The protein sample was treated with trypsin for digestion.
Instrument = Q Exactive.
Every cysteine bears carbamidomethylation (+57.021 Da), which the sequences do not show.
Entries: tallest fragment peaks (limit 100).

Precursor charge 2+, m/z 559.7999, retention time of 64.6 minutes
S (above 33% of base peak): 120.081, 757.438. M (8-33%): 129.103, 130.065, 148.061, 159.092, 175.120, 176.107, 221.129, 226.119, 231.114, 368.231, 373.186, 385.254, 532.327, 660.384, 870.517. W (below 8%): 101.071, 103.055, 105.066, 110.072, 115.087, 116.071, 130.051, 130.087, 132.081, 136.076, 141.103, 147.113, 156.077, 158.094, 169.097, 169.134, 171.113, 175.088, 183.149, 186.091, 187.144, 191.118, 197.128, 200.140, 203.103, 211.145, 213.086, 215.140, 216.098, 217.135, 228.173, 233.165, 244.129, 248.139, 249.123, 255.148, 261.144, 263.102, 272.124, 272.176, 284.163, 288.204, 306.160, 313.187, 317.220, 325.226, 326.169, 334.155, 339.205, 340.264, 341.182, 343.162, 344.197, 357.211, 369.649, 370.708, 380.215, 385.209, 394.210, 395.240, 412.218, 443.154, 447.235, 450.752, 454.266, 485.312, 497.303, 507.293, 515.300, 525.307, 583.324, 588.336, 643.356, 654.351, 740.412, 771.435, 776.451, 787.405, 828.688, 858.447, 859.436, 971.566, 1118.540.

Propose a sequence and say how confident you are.
APDKIFWLE (confidence 0.95)

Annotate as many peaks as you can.
120.081 (Imm-F), 159.092 (Imm-W), 148.061 (y1), 130.051 (y1-18), 341.182 (int PDK), 141.103 (a2), 394.210 (b4-18), 261.144 (y2), 169.097 (b2), 858.447 (b7), 412.218 (b4), 507.293 (b5-18), 525.307 (b5), 357.211 (int DKI), 454.266 (int PDKI), 654.351 (b6-18)
Probable co-eluting peptide: FTLPQFPLR (2+, m/z 559.82): 175.120 (y1), 249.123 (b2), 288.204 (y2), 385.254 (y3), 532.327 (y4), 660.384 (y5), 757.438 (y6), 870.517 (y7), 971.566 (y8)